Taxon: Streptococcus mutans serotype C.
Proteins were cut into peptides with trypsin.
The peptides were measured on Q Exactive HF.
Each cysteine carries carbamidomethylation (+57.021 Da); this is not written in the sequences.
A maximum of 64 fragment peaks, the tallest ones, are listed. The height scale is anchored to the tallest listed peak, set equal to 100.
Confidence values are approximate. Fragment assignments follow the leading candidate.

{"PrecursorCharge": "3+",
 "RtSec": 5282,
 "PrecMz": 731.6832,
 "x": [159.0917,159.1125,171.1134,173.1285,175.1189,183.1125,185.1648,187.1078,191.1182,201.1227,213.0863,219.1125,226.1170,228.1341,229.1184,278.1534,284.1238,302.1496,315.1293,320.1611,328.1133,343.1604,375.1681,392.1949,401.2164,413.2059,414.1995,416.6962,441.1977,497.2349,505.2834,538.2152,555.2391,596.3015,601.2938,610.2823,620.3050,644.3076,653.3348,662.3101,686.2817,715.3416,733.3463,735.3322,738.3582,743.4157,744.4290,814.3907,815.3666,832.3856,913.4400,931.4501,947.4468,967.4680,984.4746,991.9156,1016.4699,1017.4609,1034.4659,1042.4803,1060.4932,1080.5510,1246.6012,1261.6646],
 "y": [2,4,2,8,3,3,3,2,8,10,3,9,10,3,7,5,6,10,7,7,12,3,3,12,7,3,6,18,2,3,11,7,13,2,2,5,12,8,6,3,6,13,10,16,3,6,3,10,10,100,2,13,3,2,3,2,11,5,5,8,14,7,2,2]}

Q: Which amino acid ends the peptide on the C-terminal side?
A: Lysine (K).

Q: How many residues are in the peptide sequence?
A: Number of residues: 21.

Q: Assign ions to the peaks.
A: 159.1125 [int SV-CO] | 171.1134 [int AV] | 173.1285 [int TV-CO] | 183.1125 [int TV-H2O] | 187.1078 [int SV] | 191.1182 [a2] | 201.1227 [int TV] | 213.0863 [int PD] | 219.1125 [b2] | 228.1341 [int LN] | 229.1184 [int VE] | 278.1534 [y2] | 302.1496 [b3-H2O] | 315.1293 [int GGEA] | 320.1611 [b3] | 328.1133 [int PDD] | 343.1604 [int DLN] | 375.1681 [y3-NH3] | 392.1949 [y3] | 401.2164 [b4-H2O] | 416.6962 [y7(2+)] | 441.1977 [int EVPD] | 505.2834 [y4] | 555.2391 [int PDDLN] | 620.3050 [y5] | 644.3076 [b7-H2O] | 662.3101 [b7] | 686.2817 [int PDDLNM] | 715.3416 [b8-H2O] | 733.3463 [b8] | 735.3322 [y6] | 815.3666 [y7-NH3] | 832.3856 [y7] | 913.4400 [y8-H2O] | 931.4501 [y8] | 947.4468 [b10] | 1016.4699 [b11-H2O] | 1034.4659 [b11] | 1042.4803 [y9-H2O] | 1060.4932 [y9] | 1246.6012 [y11]

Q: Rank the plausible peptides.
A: FATVGGEAVDSVEVPDDLNMK 0.99